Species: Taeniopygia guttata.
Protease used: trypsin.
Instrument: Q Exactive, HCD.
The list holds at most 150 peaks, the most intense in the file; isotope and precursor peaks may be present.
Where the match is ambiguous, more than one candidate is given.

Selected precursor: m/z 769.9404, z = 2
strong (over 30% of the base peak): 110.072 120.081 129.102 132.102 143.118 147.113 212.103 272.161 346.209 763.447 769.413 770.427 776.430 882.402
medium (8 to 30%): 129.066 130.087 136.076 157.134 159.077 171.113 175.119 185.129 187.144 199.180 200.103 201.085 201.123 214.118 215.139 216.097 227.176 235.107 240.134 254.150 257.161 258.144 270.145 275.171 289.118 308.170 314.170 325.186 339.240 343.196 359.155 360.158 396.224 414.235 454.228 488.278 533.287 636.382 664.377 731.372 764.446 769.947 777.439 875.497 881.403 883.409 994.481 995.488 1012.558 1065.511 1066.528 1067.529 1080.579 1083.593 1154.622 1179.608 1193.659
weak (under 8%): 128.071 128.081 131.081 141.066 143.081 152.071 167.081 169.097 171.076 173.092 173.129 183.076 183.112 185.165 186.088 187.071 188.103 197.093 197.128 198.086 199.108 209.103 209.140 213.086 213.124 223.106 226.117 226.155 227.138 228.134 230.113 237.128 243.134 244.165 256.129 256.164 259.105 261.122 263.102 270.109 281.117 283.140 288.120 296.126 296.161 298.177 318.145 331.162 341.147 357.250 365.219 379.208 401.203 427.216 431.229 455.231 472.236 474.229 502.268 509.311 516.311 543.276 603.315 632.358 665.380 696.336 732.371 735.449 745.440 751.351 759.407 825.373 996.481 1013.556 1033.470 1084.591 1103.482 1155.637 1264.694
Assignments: 147.113 [y1 +K] | 275.171 [y2 +Q] | 346.209 [y3 +A] | 516.311 [y5 +GI] | 776.430 [y7 +PY] | 875.497 [y8 +V] | 1012.558 [y9 +H] | 1083.593 [y10 +A] | 1154.622 [y11 +A] | 171.113 [b2 +LG] | 272.161 [b3 +T] | 664.377 [b7] | 763.447 [b8 +V] | 1080.579 [b11 +PYG] | 1193.659 [b12 +I] | 1264.694 [b13 +A] | 129.102 [y1-H2O] | 130.087 [y1-NH3] | 257.161 [y2-H2O] | 258.144 [y2-NH3] | 759.407 [y7-NH3] | 254.150 [b3-H2O] | 509.311 [b6-H2O] | 745.440 [b8-H2O] | 143.118 [a2] | 244.165 [a3] | 636.382 [a7] | 735.449 [a8] | 131.081 [internal GT-CO] | 141.066 [internal GT-H2O] | 143.081 [internal AA] | 157.134 [internal IA-CO] | 159.077 [internal GT] | 185.129 [internal IA] | 187.144 [internal TI-CO] | 197.128 [internal VP] | 200.103 [internal AQ] | 209.103 [internal AH] | 215.139 [internal TI] | 256.164 [internal IAA] | 261.122 [internal PY] | 308.170 [internal AHV] | 318.145 [internal PYG] | 343.196 [internal GTIA] | 379.208 [internal AAHV] | 431.229 [internal PYGI] | 502.268 [internal PYGIA] | 110.072 [imm(H)] | 136.076 [imm(Y)] | 665.380 [b7 13C] | 764.446 [b8 13C] | 777.439 [y7 13C] | 1013.556 [y9 13C] | 1084.591 [y10 13C]
Best hit: LGTIAAHVPYGIAQK
Confidence: near certain
Alternatives: nothing close
Modifications: none
Precursor mass error: +3.0 ppm
Share of listed intensity explained: 49%
Cleavages seen: 12 of 14
Observed mass: 1537.866 Da
Residues the ladder does not order: L1-G2, P9-Y10